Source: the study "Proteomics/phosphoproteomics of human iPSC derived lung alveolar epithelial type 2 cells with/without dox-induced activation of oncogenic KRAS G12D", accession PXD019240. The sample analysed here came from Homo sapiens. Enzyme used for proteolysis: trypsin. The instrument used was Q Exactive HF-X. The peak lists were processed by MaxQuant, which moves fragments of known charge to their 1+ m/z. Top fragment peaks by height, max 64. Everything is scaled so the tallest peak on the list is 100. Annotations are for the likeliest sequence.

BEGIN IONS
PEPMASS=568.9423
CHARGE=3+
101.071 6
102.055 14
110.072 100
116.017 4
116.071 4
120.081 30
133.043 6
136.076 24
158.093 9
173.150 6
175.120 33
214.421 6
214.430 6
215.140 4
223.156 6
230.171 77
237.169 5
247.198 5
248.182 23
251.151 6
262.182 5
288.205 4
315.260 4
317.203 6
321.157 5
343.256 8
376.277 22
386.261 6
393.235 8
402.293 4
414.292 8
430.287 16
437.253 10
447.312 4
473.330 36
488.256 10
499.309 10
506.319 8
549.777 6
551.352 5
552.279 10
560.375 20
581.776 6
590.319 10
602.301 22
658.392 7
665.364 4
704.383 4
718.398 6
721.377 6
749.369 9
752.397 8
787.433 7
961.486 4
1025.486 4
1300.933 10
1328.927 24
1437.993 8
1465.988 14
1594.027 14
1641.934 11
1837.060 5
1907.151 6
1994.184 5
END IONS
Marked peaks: 175.120 = y1 +R | 437.253 = y3 +VY | 552.279 = y4 +D | 665.364 = y5 +L | 752.397 = y6 +S | 317.203 = b1 +[TMT6plex]-S | 430.287 = b2 +L | 590.319 = b3 +C[Carbamidomethyl] | 158.093 = y1-NH3 | 321.157 = y2-NH3 | 402.293 = a2 | 133.043 = C(cam) immonium | 136.076 = Y immonium | 230.171 = tag ion
Leading candidate: [TMT6plex]-SLC[Carbamidomethyl]M[Oxidation]DTSLDVYR - 0.99
Modified residues: a TMT 6/10/11-plex tag on the N-terminus, carbamidomethylation on C3 and oxidation on M4
Molecular formula: C68[13C]4H118N17[15N]O25S2
Theoretical neutral mass: 1703.8061 Da
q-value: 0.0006